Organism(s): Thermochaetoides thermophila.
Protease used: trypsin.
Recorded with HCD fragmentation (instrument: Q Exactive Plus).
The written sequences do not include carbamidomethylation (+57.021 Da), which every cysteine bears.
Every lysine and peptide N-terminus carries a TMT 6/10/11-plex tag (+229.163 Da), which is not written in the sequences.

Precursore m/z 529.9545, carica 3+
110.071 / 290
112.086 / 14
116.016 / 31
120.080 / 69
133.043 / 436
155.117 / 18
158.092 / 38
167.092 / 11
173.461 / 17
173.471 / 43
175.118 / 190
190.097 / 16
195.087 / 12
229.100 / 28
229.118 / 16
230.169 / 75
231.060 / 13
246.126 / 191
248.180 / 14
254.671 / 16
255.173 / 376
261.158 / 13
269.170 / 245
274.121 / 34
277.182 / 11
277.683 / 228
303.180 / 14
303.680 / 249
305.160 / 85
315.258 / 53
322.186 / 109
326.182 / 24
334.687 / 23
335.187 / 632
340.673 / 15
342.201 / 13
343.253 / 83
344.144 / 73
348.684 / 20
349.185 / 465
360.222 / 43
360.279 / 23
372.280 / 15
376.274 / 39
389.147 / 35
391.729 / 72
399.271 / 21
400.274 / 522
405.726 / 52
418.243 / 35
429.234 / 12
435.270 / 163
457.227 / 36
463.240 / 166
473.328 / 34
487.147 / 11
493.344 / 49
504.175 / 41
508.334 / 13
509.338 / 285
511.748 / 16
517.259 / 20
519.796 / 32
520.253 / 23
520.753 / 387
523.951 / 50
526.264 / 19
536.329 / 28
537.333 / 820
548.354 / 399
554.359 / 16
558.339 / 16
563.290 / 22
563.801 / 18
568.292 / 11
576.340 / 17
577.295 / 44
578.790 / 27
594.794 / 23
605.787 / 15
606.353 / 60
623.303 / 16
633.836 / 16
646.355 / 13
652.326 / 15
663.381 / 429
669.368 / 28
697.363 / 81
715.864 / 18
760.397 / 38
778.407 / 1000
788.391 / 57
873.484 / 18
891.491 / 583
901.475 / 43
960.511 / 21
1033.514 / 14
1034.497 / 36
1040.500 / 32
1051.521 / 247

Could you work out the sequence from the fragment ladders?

The 3+ precursor at m/z 529.9545 corresponds to a neutral mass of 1586.842 Da.

The y-ion series, read from the C-terminus, with a start of 19.018 (water plus a proton):
y1 175.118: +156.100 = R
y2 322.186: +147.068 = F
y3 435.270: +113.084 = L/I
y4 548.354: +113.084 = L/I
y5 663.381: +115.027 = D
y6 778.407: +115.026 = a gap consistent with D
y7 891.491: +113.084 = L/I
y8 1051.521: +160.030 = C(+57.02)
Mass difference, last y ion to MH+: 536.33 = a gap of unknown composition

b series, N-terminal end first, starting from the mass of a proton (1.007):
b1 343.253: +342.246 = L/I with the terminal +229.16
b2 400.274: +57.021 = G
b3 537.333: +137.059 = H
b4 697.363: +160.030 = C(+57.02)
b 1040.500: +343.137 = a gap of unknown composition

Putting the steps together: LGHCL[gap 115.026]DLLFR. This is not a full sequence. Each L may be isoleucine.

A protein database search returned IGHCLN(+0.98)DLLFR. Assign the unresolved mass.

N(+0.98) weighs 115.027, for the gap of 115.026.
Calculated mass 1586.844 Da; observed 1586.842 Da.

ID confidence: 99%
Assigned peaks:
- y1, 175.118
- y2, 322.186
- y3, 435.270
- y4, 548.354
- y5, 663.381
- y6, 778.407
- y7, 891.491
- y8, 1051.521
- y8++, 526.264
- y9++, 594.794
- y10++, 623.303
- b1, 343.253
- b2, 400.274
- b3, 537.333
- b3++, 269.170
- b4, 697.363
- b4++, 349.185
- b5++, 405.726
- b6++, 463.240
- b7, 1040.500
- b7++, 520.753
- b8++, 577.295
- b9++, 633.836
- y1-NH3, 158.092
- y2-NH3, 305.160
- y3-NH3, 418.243
- y5-NH3, 646.355
- y6-H2O, 760.397
- y7-H2O, 873.484
- y8-H2O, 1033.514
- y8-NH3, 1034.497
- y8-H2O++, 517.259
- b7-H2O++, 511.748
- b8-H2O++, 568.292
- a1, 315.258
- a2, 372.280
- a3, 509.338
- a4, 669.368
- p-H2O+++, 523.951
- GH-CO internal, 167.092
- GH internal, 195.087
- LN(+0.98) internal, 229.118
- N(+0.98)D internal, 231.060
- CL-CO internal, 246.126
- LF internal, 261.158
- CL internal, 274.121
- DLL internal, 342.201
- LN(+0.98)D internal, 344.144
- CLN(+0.98) internal, 389.147
- LN(+0.98)DL internal, 457.227
- CLN(+0.98)D internal, 504.175
- Imm-H, 110.071
- Imm-R-NH3, 112.086
- Imm-F, 120.080
- Imm-C(cam), 133.043
- intact tag, 230.169